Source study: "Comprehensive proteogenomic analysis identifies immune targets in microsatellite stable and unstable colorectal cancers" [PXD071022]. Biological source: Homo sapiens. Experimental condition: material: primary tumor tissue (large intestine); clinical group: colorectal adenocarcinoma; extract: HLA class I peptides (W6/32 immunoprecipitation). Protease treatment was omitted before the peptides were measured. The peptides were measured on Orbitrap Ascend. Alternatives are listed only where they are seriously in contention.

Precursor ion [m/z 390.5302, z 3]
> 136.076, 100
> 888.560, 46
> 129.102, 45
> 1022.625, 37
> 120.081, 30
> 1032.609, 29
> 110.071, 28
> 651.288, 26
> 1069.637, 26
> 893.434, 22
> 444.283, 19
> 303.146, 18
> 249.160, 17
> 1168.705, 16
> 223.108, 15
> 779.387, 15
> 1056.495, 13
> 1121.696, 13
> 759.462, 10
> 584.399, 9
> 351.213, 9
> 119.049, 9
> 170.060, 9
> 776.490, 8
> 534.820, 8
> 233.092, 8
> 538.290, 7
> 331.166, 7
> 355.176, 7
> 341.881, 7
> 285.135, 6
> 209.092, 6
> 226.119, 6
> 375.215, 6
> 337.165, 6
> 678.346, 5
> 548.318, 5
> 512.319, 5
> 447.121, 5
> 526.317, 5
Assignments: 303.146 is y2+ +HF; 651.288 is y5+ +SNF; 779.387 is y6+ +K; 893.434 is y7+ +N; 1056.495 is y8+ +Y; 285.135 is y2-H2O+; 249.160 is a2+; 110.071 is imm(H); 120.081 is imm(F); 136.076 is imm(Y)
Candidate: LYNKSNFHF
Conf.: confident, 99%
Elemental formula: C56H76N14O14
Error: +1.9 ppm
Matched intensity: 41%
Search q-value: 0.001
Taxon: Homo sapiens
Stretches of unproven order: S5-F7, H8-F9